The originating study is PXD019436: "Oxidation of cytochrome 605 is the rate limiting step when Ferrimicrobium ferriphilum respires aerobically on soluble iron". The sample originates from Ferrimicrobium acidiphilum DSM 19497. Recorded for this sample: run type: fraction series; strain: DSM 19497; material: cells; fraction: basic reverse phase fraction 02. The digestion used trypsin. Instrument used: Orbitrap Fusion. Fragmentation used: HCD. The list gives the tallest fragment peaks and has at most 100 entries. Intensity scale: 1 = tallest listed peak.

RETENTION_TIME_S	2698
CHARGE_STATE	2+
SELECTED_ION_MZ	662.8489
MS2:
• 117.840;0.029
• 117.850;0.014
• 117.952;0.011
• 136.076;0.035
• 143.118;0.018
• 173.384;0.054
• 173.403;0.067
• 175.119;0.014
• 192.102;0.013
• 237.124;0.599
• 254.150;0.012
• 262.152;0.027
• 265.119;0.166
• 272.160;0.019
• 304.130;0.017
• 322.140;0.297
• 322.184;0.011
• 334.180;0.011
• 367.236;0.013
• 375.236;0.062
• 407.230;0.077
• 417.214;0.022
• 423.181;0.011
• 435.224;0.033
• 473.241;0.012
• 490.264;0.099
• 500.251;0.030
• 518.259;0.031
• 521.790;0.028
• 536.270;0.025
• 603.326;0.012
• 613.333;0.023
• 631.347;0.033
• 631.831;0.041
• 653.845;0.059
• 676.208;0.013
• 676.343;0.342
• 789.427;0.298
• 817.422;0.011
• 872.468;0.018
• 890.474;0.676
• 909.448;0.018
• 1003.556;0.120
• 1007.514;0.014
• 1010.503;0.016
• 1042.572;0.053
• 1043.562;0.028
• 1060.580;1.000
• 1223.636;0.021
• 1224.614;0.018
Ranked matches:
1. TYGLTLWDLSR [0.99]
Mods: none; Elemental formula: C61H93N15O18; Calculated mass: 1323.6823 Da; Matched intensity: 91%; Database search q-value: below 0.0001; From protein: Multifunctional 2-oxoglutarate metabolism enzyme (kgd, A0A0D8FS52); Organism: Ferrimicrobium acidiphilum; Measured neutral mass: 1323.683 Da; Specificity: one end was not made by the enzyme
Fragment annotation: y(9)+ = 1060.580; y(7)+ = 890.474; a(2)+ = 237.124; y(5)+ = 676.343; y(6)+ = 789.427; b(3)+ = 322.140; b(2)+ = 265.119; y(8)+ = 1003.556; y(4)+ = 490.264; a(4)+ = 407.230; y(3)+ = 375.236; precursor-H2O++ = 653.845; y(9)-H2O+ = 1042.572; Imm-Y = 136.076; b(6)-H2O+ = 631.347; b(4)+ = 435.224; b(5)-H2O+ = 518.259; y(9)-NH3+ = 1043.562; y(9)-H2O++ = 521.790; y(2)+ = 262.152; b(5)+ = 536.270; b(4)-H2O+ = 417.214; y(10)+ = 1223.636; internal GLT = 272.160; y(7)-H2O+ = 872.468; b(3)-H2O+ = 304.130; y(1)+ = 175.119; internal GLT-H2O = 254.150; y(10)-H2O++ = 603.326; y(4)-NH3+ = 473.241; b(7)-H2O+ = 817.422